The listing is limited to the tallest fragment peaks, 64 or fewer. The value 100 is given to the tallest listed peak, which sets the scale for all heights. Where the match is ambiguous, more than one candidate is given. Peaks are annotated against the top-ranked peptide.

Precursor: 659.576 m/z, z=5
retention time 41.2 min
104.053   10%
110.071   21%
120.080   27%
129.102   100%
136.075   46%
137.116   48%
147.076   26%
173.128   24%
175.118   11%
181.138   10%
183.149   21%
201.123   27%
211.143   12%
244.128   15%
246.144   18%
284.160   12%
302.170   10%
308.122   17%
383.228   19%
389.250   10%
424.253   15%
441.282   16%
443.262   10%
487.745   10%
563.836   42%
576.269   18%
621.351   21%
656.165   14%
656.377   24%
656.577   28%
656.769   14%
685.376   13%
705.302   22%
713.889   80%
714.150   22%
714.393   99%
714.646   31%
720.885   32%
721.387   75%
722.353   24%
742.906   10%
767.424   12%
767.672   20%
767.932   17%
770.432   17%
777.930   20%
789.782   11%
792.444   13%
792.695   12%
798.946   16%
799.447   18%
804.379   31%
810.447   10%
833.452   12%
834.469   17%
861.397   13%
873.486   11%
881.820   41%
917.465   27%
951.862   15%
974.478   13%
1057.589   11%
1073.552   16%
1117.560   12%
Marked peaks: 714.393 y(12)^2+i, 713.889 y(12)^2, 563.836 y(9)^2, 881.820 y(22)^3, 120.080 imm. F, 621.351 y(10)^2, 799.447 y(14)^2+i, 770.432 y(13)^2, 798.946 y(14)^2, 441.282 b(4), 951.862 y(24)^3, 244.128 y(4)-NH3^2, 424.253 b(4)-NH3, 656.165 precursor-NH3^5, 685.376 y(11)^2, 211.143 b(2)-NH3, 175.118 y(1), 789.782 y(20)^3, 389.250 y(3), 443.262 y(7)^2
Rank 1: KVVNPLFEKRPKNFGIGQDIQPKRDLTR, 0.90
PTMs: none
Explained intensity: 34%
Species: Homo sapiens
Precursor neutral mass: 3292.844 Da
Order taken from the database: K1-N4, P5-L6, F7-E8, K9-F14, I20-Q21, P22-D25, L26-T27

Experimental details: In terms of species, the sample is from Homo sapiens. Sample details: material: cell lysate; method: SILAC, Q Exactive; silac pair: MCF-10A vs MCF-7. Digested with trypsin. Fragmentation was carried out by HCD.